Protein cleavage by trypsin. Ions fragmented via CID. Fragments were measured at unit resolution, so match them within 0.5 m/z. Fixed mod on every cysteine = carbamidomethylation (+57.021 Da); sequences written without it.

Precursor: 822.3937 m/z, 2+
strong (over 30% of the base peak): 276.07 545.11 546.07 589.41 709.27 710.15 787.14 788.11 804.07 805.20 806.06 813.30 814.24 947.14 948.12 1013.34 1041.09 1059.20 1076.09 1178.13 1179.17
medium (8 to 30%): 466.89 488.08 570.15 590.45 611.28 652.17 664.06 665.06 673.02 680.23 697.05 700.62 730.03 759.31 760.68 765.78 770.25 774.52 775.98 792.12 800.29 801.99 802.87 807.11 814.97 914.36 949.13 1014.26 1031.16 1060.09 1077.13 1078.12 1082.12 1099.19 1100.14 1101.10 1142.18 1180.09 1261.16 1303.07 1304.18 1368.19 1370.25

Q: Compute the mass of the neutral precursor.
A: The calculation (m/z − 1.00728) × 2 returns 1642.773 Da.

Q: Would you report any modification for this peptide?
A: None.

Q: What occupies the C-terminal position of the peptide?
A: The residue is arginine (R).

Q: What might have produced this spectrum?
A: {"IINGGLECGGQGPDTR": "confident, 99%"}

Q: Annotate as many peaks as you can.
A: 276.07 [y2] | 488.08 [y4] | 545.11 [y5] | 546.07 [y5 isotope] | 652.17 [y13^2] | 673.02 [y6] | 680.23 [b7-17] | 697.05 [b7] | 709.27 [y14^2] | 730.03 [y7] | 765.78 [y15^2] | 787.14 [y8] | 788.11 [y8 isotope] | 813.30 [prec-18^2] | 914.36 [b9] | 947.14 [y9] | 1076.09 [y10] | 1077.13 [y10 isotope] | 1099.19 [b11] | 1100.14 [b11 isotope]

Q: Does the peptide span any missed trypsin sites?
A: Count: 0.